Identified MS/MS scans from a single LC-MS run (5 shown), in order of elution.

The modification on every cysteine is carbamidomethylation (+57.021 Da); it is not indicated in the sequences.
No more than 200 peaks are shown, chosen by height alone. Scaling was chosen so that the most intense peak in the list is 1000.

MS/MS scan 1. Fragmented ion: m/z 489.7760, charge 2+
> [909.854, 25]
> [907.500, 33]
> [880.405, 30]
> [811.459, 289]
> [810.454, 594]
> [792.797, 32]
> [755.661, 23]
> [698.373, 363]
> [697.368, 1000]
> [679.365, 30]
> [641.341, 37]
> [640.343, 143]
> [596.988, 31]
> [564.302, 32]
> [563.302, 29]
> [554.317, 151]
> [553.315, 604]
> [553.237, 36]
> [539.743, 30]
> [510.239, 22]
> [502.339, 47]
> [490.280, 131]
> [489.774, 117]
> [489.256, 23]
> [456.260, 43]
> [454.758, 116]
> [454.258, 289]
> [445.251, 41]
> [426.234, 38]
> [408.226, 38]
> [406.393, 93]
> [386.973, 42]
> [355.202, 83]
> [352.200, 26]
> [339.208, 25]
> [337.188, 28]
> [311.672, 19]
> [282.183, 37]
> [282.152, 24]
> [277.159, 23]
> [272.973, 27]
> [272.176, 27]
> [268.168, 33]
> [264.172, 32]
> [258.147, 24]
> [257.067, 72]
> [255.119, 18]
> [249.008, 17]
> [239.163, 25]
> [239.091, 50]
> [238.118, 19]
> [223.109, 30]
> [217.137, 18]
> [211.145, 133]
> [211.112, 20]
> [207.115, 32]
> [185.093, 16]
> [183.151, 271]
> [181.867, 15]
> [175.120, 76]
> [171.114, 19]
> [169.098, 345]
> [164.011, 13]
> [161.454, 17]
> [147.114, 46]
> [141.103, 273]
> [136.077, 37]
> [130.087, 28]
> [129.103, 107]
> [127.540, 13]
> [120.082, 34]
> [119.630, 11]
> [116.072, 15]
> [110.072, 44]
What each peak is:
116.072,y1
272.176,y2
456.260,y4
553.315,y5
277.159,y5^2
640.343,y6
697.368,y7
810.454,y8
907.500,y9
454.258,y9^2
169.098,b2
282.183,b3
339.208,b4
426.234,b5
352.200,y3-NH3
311.672,y6-H2O^2
679.365,y7-H2O
445.251,y9-H2O^2
264.172,b3-H2O
408.226,b5-H2O
141.103,a2
489.774,prec^2
171.114,LG internal
183.151,PL-CO internal
185.093,SP internal
211.145,PL internal
258.147,LGS internal
268.168,PLG internal
355.202,PLGS internal
454.758,y9^2 iso1
490.280,prec^2 iso1
554.317,y5 iso1
641.341,y6 iso1
698.373,y7 iso1
811.459,y8 iso1
Suggested sequence: APLGSPSPRP
Confidence: 99%
From protein: A disintegrin and metalloproteinase with thrombospondin motifs 4 (ADAMTS4, O75173)
Residues: 198-207
Protein's organism: Homo sapiens

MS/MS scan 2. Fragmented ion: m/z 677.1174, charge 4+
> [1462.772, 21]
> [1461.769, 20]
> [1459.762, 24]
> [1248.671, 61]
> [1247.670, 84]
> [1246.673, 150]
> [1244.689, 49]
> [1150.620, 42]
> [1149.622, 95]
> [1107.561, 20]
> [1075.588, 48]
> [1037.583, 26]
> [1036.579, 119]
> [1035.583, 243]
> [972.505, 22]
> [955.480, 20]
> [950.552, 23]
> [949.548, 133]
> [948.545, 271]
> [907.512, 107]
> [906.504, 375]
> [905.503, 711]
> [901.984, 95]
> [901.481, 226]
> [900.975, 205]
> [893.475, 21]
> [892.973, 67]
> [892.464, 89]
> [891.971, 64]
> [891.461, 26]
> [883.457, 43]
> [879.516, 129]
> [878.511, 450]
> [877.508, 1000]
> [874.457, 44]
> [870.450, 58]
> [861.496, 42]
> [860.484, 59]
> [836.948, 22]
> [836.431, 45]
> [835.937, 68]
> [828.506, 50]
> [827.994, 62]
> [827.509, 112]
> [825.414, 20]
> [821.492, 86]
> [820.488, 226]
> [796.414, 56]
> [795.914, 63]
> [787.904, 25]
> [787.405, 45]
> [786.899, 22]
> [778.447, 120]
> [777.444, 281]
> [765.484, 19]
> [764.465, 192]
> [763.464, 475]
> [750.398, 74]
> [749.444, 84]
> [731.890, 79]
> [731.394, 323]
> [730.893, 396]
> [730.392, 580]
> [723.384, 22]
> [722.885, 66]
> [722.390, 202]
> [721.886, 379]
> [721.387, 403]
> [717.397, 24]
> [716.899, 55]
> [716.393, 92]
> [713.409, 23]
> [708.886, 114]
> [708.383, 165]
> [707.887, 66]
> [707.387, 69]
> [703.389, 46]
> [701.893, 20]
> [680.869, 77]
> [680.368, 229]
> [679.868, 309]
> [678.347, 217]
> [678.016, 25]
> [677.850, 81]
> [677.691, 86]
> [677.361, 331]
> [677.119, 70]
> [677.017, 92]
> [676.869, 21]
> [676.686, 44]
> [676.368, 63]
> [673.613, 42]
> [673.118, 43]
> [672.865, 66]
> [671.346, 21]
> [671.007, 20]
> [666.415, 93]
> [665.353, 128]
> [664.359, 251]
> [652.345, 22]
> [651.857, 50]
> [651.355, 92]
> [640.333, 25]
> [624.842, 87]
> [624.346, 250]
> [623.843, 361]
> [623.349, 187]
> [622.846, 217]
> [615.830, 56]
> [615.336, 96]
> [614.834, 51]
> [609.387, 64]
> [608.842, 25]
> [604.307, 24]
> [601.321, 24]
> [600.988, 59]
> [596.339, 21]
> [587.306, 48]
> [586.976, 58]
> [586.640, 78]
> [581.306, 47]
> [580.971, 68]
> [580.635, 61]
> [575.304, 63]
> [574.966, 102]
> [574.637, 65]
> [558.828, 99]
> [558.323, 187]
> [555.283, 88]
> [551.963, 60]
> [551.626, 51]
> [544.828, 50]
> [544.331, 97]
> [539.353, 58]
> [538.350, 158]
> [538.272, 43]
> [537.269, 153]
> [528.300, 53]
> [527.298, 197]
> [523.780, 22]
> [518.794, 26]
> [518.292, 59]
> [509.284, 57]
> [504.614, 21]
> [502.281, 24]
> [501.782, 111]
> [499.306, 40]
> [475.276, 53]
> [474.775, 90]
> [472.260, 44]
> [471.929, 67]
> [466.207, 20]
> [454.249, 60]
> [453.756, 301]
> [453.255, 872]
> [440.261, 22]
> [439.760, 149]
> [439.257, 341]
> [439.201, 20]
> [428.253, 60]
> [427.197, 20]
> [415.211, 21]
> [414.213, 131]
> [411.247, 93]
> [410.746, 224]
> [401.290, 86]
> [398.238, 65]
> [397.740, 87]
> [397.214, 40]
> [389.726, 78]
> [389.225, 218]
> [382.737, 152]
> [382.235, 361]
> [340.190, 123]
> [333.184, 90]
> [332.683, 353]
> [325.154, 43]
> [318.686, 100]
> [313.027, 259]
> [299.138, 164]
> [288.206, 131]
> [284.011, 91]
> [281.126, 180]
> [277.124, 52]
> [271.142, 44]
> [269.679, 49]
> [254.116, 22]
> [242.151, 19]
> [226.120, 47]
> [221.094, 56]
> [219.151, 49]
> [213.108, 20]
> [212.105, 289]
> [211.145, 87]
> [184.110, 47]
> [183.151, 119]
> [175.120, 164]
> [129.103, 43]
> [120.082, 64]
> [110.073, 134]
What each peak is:
175.120,y1
288.206,y2
401.290,y3
538.350,y4
269.679,y4^2
609.387,y5
666.415,y6
763.464,y7
382.235,y7^2
820.488,y8
410.746,y8^2
877.508,y9
439.257,y9^2
948.545,y10
474.775,y10^2
1035.583,y11
518.292,y11^2
1149.622,y12
1246.673,y13
623.843,y13^2
1461.769,y16
795.914,y17^2
900.975,y19^2
600.988,y19^3
414.213,b4
527.298,b5
664.359,b6
332.683,b6^2
777.444,b7
389.225,b7^2
905.503,b8
453.255,b8^2
501.782,b9^2
558.323,b10^2
1244.689,b11
622.846,b11^2
651.355,b12^2
679.868,b13^2
730.392,b14^2
835.937,b16^2
586.640,b17^3
860.484,y9-NH3
614.834,y13-H2O^2
786.899,y17-H2O^2
891.971,y19-H2O^2
892.464,y19-NH3^2
509.284,b5-H2O
721.387,b14-H2O^2
870.450,b17-H2O^2
499.306,a5
749.444,a7
672.865,prec-NH3^4
677.119,prec^4
183.151,PL-CO internal
184.110,PN-CO internal
211.145,PL internal
212.105,PN internal
226.120,QP internal
242.151,LQ internal
281.126,PNS-H2O internal
299.138,PNS internal
340.190,PLE internal
397.214,PLEG internal
427.197,PNSAG internal
555.283,PLEGGT internal
110.073,imm H
213.108,PN internal iso1
333.184,b6^2 iso1
382.737,y7^2 iso1
389.726,b7^2 iso1
411.247,y8^2 iso1
439.760,y9^2 iso1
440.261,y9^2 iso2
453.756,b8^2 iso1
475.276,y10^2 iso1
502.281,b9^2 iso1
518.794,y11^2 iso1
528.300,b5 iso1
539.353,y4 iso1
558.828,b10^2 iso1
586.976,b17^3 iso1
587.306,b17^3 iso2
601.321,y19^3 iso1
623.349,b11^2 iso1
624.346,y13^2 iso1
624.842,y13^2 iso2
651.857,b12^2 iso1
673.118,prec-NH3^4 iso1
680.368,b13^2 iso1
680.869,b13^2 iso2
721.886,b14-H2O^2 iso1
722.390,b14-H2O^2 iso2
722.885,b14-H2O^2 iso3
730.893,b14^2 iso1
731.394,b14^2 iso2
731.890,b14^2 iso3
764.465,y7 iso1
778.447,b7 iso1
796.414,y17^2 iso1
821.492,y8 iso1
836.431,b16^2 iso1
878.511,y9 iso1
879.516,y9 iso2
892.973,y19-NH3^2 iso1
893.475,y19-NH3^2 iso2
901.481,y19^2 iso1
901.984,y19^2 iso2
906.504,b8 iso1
907.512,b8 iso2
949.548,y10 iso1
950.552,y10 iso2
1036.579,y11 iso1
1037.583,y11 iso2
1150.620,y12 iso1
1247.670,y13 iso1
1248.671,y13 iso2
1462.772,y16 iso1
Suggested sequence: RGAELHLQPLEGGTPNSAGGPGAHILR
Confidence: 99%
From protein: A disintegrin and metalloproteinase with thrombospondin motifs 4 (ADAMTS4, O75173)
Residues: 156-182
Protein's organism: Homo sapiens

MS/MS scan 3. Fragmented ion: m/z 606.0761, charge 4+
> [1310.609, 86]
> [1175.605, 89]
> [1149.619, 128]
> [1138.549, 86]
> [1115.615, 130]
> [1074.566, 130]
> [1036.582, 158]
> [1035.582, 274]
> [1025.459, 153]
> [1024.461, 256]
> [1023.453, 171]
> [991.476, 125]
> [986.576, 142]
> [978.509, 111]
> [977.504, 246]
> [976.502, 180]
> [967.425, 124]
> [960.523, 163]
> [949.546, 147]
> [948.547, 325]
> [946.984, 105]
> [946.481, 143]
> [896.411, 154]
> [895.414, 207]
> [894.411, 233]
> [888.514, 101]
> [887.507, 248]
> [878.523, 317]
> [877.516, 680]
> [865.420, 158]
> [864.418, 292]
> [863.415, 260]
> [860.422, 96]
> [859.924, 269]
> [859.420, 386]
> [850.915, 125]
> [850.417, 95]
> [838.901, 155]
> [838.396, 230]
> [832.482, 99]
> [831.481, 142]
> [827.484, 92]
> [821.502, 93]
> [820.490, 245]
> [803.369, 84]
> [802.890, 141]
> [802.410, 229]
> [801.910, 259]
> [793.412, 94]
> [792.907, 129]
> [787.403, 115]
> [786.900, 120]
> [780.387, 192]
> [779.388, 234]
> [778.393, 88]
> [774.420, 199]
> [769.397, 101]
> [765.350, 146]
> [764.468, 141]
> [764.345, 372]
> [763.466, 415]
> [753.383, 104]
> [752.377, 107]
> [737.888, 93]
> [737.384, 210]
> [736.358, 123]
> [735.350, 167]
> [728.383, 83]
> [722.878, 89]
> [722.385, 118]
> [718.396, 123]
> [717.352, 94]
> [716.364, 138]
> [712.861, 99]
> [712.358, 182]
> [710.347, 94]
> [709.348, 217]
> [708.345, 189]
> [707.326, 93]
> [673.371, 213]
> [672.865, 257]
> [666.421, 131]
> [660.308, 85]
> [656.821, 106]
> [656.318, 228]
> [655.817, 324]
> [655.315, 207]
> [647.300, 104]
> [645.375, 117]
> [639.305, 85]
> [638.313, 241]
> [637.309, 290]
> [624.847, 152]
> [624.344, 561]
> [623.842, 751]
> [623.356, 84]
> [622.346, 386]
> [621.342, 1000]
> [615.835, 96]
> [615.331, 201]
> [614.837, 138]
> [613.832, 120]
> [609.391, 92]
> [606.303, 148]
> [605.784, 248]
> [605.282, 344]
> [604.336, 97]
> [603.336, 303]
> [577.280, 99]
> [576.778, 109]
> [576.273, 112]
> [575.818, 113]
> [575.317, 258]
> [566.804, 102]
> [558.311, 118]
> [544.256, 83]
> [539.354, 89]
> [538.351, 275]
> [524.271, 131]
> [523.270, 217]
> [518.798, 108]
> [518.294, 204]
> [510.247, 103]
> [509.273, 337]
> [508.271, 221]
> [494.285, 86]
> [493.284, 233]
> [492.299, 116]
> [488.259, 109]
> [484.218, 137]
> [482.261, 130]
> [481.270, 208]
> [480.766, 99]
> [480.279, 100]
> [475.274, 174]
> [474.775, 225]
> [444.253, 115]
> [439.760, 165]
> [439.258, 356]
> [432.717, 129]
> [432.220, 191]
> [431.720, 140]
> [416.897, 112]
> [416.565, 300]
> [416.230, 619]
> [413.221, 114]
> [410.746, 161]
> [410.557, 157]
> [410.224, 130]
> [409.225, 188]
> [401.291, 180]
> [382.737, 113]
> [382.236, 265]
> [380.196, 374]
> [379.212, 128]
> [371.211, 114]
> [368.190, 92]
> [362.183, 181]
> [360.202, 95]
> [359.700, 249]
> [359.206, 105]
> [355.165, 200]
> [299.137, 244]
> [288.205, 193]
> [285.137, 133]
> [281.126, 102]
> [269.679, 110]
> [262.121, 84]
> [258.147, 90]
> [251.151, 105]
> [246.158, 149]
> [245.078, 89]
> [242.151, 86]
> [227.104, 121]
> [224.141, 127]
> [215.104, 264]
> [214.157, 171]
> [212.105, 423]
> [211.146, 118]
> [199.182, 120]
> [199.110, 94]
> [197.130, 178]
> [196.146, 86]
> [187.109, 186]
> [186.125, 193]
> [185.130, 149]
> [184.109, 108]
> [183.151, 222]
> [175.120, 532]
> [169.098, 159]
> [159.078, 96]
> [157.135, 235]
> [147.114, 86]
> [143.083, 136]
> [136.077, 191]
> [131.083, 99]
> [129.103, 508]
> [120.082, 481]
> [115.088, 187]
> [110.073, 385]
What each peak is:
175.120,y1
288.205,y2
401.291,y3
538.351,y4
269.679,y4^2
609.391,y5
763.466,y7
382.236,y7^2
820.490,y8
410.746,y8^2
877.516,y9
439.258,y9^2
948.547,y10
474.775,y10^2
1035.582,y11
518.294,y11^2
1149.619,y12
575.317,y12^2
623.842,y13^2
416.230,y13^3
380.196,b3
493.284,b4
621.342,b5
718.396,b6
359.700,b6^2
831.481,b7
960.523,b8
480.766,b8^2
509.273,b9^2
1074.566,b10
1175.605,b11
737.384,b14^2
566.804,y12-NH3^2
614.837,y13-H2O^2
615.331,y13-NH3^2
722.385,y16-H2O^2
722.878,y16-NH3^2
786.900,y17-H2O^2
362.183,b3-H2O
603.336,b5-H2O
131.083,GT-CO internal
159.078,GT internal
183.151,PL-CO internal
184.109,PN-CO internal
199.110,TP internal
211.146,PL internal
212.105,PN internal
214.157,LQ-CO internal
242.151,LQ internal
251.151,LH internal
281.126,PNS-H2O internal
299.137,PNS internal
379.212,HLQ internal
484.218,PNSAGG internal
492.299,LHLQ internal
110.073,imm H
360.202,b6^2 iso1
382.737,y7^2 iso1
416.565,y13^3 iso1
416.897,y13^3 iso2
439.760,y9^2 iso1
475.274,y10^2 iso1
494.285,b4 iso1
518.798,y11^2 iso1
539.354,y4 iso1
575.818,y12^2 iso1
604.336,b5-H2O iso1
615.835,y13-NH3^2 iso1
622.346,b5 iso1
624.344,y13^2 iso1
624.847,y13^2 iso2
737.888,b14^2 iso1
764.468,y7 iso1
787.403,y17-H2O^2 iso1
832.482,b7 iso1
878.523,y9 iso1
949.546,y10 iso1
1036.582,y11 iso1
Suggested sequence: ELHLQPLEGGTPNSAGGPGAHILR
Confidence: 99%
From protein: A disintegrin and metalloproteinase with thrombospondin motifs 4 (ADAMTS4, O75173)
Residues: 159-182
Protein's organism: Homo sapiens

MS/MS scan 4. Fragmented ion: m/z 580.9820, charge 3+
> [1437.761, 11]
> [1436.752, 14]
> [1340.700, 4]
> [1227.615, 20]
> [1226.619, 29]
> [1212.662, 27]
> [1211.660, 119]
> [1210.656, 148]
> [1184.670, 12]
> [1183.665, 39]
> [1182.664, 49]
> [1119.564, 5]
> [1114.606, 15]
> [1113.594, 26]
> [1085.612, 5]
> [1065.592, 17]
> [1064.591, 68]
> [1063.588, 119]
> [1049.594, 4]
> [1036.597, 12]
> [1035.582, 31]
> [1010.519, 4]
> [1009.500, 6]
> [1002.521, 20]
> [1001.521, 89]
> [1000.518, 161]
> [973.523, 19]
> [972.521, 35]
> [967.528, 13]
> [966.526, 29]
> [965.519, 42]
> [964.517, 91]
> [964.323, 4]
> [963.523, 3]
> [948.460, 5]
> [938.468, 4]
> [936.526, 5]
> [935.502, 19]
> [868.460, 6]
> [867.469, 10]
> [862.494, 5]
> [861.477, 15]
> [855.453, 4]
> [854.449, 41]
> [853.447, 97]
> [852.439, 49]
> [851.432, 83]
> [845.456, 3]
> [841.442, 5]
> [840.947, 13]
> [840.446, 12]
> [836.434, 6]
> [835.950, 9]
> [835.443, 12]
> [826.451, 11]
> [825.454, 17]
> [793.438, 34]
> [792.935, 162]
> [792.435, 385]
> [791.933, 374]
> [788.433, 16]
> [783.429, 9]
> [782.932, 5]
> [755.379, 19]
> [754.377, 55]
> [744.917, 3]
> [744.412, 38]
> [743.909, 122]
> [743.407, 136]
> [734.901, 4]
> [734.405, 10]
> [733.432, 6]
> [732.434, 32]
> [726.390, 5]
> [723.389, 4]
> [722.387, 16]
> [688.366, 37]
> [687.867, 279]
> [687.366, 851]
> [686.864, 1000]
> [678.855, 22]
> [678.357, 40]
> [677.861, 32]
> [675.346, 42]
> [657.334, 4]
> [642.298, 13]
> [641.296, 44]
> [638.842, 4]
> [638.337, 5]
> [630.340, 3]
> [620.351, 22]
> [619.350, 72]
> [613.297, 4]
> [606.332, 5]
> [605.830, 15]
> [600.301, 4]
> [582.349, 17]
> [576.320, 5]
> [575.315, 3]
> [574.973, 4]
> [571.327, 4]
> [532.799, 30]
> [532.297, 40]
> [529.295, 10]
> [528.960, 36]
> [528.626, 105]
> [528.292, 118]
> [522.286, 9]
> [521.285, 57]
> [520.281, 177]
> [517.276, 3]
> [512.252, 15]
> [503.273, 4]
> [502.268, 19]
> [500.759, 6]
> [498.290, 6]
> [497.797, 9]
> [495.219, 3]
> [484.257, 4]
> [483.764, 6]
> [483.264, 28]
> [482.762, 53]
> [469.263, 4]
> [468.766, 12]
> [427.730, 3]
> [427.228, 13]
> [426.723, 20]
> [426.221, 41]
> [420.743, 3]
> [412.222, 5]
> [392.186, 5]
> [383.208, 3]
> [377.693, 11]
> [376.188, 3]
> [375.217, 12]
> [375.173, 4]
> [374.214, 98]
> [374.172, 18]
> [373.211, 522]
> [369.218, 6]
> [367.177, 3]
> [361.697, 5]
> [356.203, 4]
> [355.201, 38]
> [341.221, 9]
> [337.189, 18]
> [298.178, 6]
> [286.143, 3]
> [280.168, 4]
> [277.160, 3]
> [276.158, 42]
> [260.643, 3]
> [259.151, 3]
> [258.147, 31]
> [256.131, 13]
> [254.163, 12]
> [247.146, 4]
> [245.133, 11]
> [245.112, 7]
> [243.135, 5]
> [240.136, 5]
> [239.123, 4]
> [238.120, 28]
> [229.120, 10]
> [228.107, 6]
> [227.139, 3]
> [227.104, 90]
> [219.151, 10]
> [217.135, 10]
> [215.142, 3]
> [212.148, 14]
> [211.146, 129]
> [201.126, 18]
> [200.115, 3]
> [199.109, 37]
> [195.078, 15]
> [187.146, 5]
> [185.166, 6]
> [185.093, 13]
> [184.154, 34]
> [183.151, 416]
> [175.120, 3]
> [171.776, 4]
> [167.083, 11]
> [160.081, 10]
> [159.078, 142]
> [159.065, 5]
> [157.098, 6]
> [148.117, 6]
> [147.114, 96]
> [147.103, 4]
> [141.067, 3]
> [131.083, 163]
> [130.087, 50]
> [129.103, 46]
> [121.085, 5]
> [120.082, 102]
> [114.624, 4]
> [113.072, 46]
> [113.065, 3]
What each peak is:
147.114,y1
276.158,y2
373.211,y3
520.281,y4
260.643,y4^2
619.350,y5
732.434,y6
861.477,y7
1119.564,y9
638.337,y10^2
686.864,y11^2
743.407,y12^2
791.933,y13^2
528.292,y13^3
835.443,y14^2
159.078,b2
256.131,b3
369.218,b4
1009.500,b9
129.103,y1-H2O
130.087,y1-NH3
258.147,y2-H2O
355.201,y3-H2O
502.268,y4-H2O
677.861,y11-H2O^2
678.357,y11-NH3^2
734.405,y12-H2O^2
782.932,y13-H2O^2
141.067,b2-H2O
238.120,b3-H2O
131.083,a2
341.221,a4
574.973,prec-H2O^3
157.098,SP-CO internal
167.083,SP-H2O internal
183.151,PL-CO internal
185.093,SP internal
199.109,PE-CO internal
211.146,PL internal
215.142,EI-CO internal
217.135,FP-CO internal
219.151,VF-CO internal
227.104,PE internal
243.135,EI internal
245.133,FP internal
247.146,VF internal
254.163,PR internal
280.168,SPL-H2O internal
298.178,SPL internal
374.172,FPE internal
383.208,PRE internal
512.252,PREE internal
641.296,PREEE internal
722.387,PLPREE internal
754.377,PREEEI internal
120.082,imm F
121.085,imm F iso1
148.117,y1 iso1
160.081,b2 iso1
184.154,PL-CO internal iso1
200.115,PE-CO internal iso1
212.148,PL internal iso1
228.107,PE internal iso1
239.123,b3-H2O iso1
259.151,y2-H2O iso1
277.160,y2 iso1
356.203,y3-H2O iso1
374.214,y3 iso1
375.173,FPE internal iso1
375.217,y3 iso2
503.273,y4-H2O iso1
521.285,y4 iso1
522.286,y4 iso2
528.626,y13^3 iso1
528.960,y13^3 iso2
529.295,y13^3 iso3
620.351,y5 iso1
638.842,y10^2 iso1
642.298,PREEE internal iso1
678.855,y11-NH3^2 iso1
687.366,y11^2 iso1
687.867,y11^2 iso2
688.366,y11^2 iso3
723.389,PLPREE internal iso1
733.432,y6 iso1
734.901,y12-H2O^2 iso1
743.909,y12^2 iso1
744.412,y12^2 iso2
744.917,y12^2 iso3
755.379,PREEEI internal iso1
792.435,y13^2 iso1
792.935,y13^2 iso2
793.438,y13^2 iso3
835.950,y14^2 iso1
Suggested sequence: ASPLPREEEIVFPEK
Confidence: 99%
From protein: A disintegrin and metalloproteinase with thrombospondin motifs 4 (ADAMTS4, O75173)
Residues: 52-66
Protein's organism: Homo sapiens

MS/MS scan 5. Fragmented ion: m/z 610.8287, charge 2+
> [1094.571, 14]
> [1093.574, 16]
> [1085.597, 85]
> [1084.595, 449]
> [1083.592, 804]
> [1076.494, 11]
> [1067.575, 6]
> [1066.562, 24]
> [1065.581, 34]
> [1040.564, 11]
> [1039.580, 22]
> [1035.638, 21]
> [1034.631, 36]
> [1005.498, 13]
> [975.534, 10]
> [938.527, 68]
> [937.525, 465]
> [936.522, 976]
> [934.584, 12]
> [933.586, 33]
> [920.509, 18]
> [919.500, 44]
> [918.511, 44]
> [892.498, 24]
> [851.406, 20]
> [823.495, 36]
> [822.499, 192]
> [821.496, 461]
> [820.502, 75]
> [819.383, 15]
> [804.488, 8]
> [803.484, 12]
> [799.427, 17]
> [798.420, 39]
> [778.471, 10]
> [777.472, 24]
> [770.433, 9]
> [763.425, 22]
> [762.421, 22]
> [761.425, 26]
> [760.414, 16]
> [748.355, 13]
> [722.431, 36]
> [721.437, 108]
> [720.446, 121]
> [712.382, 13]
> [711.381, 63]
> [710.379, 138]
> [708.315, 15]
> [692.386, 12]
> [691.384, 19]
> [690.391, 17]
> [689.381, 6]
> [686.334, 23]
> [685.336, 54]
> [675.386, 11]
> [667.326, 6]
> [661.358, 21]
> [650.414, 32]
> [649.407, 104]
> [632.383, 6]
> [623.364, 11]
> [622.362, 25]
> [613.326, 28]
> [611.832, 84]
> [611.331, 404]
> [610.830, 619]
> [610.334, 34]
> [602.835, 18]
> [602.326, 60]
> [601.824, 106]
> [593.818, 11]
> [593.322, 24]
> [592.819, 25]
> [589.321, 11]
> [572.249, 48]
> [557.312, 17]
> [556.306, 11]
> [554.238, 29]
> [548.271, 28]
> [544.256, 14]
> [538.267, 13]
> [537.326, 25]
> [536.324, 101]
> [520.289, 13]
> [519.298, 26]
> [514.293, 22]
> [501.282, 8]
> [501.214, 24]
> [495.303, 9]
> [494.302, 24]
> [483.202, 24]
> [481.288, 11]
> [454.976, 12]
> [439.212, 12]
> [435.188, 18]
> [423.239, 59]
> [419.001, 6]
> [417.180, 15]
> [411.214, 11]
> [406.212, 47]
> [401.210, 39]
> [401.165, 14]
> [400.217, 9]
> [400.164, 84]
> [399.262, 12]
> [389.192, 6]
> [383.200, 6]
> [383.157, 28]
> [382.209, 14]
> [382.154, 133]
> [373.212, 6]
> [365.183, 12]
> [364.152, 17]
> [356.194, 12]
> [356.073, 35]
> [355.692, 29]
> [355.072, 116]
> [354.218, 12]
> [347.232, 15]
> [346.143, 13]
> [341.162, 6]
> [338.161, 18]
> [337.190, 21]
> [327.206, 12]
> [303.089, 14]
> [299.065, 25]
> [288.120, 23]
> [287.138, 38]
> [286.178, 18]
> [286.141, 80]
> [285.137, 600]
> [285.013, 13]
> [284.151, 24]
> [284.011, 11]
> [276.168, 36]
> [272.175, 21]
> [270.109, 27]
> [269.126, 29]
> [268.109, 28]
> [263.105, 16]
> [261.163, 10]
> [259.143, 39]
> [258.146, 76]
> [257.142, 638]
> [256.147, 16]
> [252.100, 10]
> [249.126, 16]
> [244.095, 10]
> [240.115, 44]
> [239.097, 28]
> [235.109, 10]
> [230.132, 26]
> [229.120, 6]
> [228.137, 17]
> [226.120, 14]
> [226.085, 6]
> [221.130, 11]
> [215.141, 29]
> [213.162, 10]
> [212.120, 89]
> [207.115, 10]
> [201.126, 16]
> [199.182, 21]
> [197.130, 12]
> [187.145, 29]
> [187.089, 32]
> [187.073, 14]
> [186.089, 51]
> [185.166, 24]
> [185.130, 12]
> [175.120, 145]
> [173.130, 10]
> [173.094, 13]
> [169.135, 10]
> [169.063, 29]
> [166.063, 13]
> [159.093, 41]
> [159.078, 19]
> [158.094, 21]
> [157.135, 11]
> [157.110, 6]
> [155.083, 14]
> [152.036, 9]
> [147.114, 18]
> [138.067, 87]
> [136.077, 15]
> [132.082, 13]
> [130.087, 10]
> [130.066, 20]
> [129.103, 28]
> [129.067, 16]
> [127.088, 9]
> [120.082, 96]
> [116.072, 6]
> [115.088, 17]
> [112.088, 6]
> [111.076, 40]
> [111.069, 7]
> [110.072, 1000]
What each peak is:
175.120,y1
276.168,y2
423.239,y3
536.324,y4
649.407,y5
720.446,y6
821.496,y7
936.522,y8
1083.592,y9
285.137,b2
400.164,b3
501.214,b4
572.249,b5
685.336,b6
798.420,b7
157.110,y1-H2O
158.094,y1-NH3
259.143,y2-NH3
406.212,y3-NH3
519.298,y4-NH3
632.383,y5-NH3
803.484,y7-H2O
918.511,y8-H2O
919.500,y8-NH3
1065.581,y9-H2O
1066.562,y9-NH3
382.154,b3-H2O
483.202,b4-H2O
554.238,b5-H2O
667.326,b6-H2O
257.142,a2
544.256,a5
601.824,prec-H2O^2
610.830,prec^2
155.083,TA-H2O internal
157.135,AI-CO internal
173.094,TA internal
185.130,AI internal
221.130,FT-CO internal
235.109,FD-CO internal
249.126,FT internal
261.163,LF internal
263.105,FD internal
270.109,DTA-H2O internal
286.178,TAI internal
288.120,DTA internal
346.143,FDT-H2O internal
364.152,FDT internal
399.262,TAIL internal
401.210,DTAI internal
435.188,FDTA internal
110.072,imm H
112.088,imm R-NH3
120.082,imm F
111.076,imm H iso1
258.146,a2 iso1
286.141,b2 iso1
383.157,b3-H2O iso1
401.165,b3 iso1
537.326,y4 iso1
602.326,prec-H2O^2 iso1
611.331,prec^2 iso1
611.832,prec^2 iso2
650.414,y5 iso1
686.334,b6 iso1
799.427,b7 iso1
804.488,y7-H2O iso1
822.499,y7 iso1
823.495,y7 iso2
920.509,y8-NH3 iso1
937.525,y8 iso1
938.527,y8 iso2
1084.595,y9 iso1
1085.597,y9 iso2
Suggested sequence: HFDTAILFTR
Confidence: 99%
From protein: A disintegrin and metalloproteinase with thrombospondin motifs 4 (ADAMTS4, O75173)
Residues: 309-318
Protein's organism: Homo sapiens

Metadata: Sample origin: Homo sapiens. Fragmentation = HCD.